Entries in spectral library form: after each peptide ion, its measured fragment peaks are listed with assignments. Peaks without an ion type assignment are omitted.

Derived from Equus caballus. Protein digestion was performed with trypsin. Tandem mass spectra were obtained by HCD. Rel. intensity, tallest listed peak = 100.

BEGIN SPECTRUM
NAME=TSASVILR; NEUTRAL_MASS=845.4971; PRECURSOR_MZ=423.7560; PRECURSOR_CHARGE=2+
Peak m/z,I %,annotation
158.092,13,y1-NH3
159.076,13,internal-SA
159.113,13,internal-SV-CO
161.092,58,a2
169.097,12,internal-SV-H2O
171.077,47,b2-H2O
175.119,76,y1
187.108,8,internal-SV
189.087,28,b2
240.134,26,internal-ASV-H2O
242.114,15,b3-H2O
258.145,15,internal-ASV
271.177,20,y2-NH3
288.203,13,y2
384.261,13,y3-NH3
401.287,36,y3
500.355,20,y4
587.388,77,y5
658.425,100,y6
745.458,38,y7
END SPECTRUM
Est. probability: 0.99